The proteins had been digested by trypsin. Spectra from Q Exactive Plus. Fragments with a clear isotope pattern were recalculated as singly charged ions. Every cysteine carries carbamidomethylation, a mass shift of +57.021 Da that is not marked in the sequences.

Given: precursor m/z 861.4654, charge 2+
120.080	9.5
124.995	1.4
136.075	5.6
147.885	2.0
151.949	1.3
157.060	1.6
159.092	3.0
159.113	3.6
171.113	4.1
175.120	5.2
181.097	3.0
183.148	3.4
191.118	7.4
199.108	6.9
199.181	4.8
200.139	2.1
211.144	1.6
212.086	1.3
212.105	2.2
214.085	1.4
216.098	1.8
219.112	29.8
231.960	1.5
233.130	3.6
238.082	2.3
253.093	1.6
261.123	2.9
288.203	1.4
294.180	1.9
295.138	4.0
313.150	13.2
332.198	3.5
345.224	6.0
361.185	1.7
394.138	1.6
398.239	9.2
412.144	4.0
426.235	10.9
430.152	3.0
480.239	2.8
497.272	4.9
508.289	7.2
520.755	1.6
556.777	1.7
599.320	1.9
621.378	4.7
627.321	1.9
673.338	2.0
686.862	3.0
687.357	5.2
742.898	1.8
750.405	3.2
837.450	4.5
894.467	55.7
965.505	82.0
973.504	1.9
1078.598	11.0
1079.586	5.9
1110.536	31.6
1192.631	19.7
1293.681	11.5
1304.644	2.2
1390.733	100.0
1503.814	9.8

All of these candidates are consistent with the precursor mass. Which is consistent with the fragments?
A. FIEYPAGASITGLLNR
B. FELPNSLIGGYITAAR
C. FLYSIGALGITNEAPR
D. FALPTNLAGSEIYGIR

Answer: D (FALPTNLAGSEIYGIR). Series b and y, matched ions: 1 for A, 1 for B, 1 for C and 16 for D.

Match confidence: near certain, 99%
Assignments: imm. F = 120.080, imm. Y = 136.075, internal GI = 171.113, y(1) = 175.120, internal PT-H2O = 181.097, internal LP-CO = 183.148, a(2) = 191.118, internal PT = 199.108, internal LP = 211.144, internal TN = 216.098, b(2) = 219.112, y(2) = 288.203, internal PTN-H2O = 295.138, internal PTN = 313.150, b(3) = 332.198, y(3) = 345.224, internal LPTN = 426.235, internal PTNLA = 497.272, y(4) = 508.289, y(5) = 621.378, b(6)-NH3 = 627.321, y(13)-H2O++ = 686.862, y(13)-NH3++ = 687.357, y(6) = 750.405, y(7) = 837.450, y(8) = 894.467, y(9) = 965.505, y(10) = 1078.598, y(11) = 1192.631, y(12) = 1293.681, y(13) = 1390.733, y(14) = 1503.814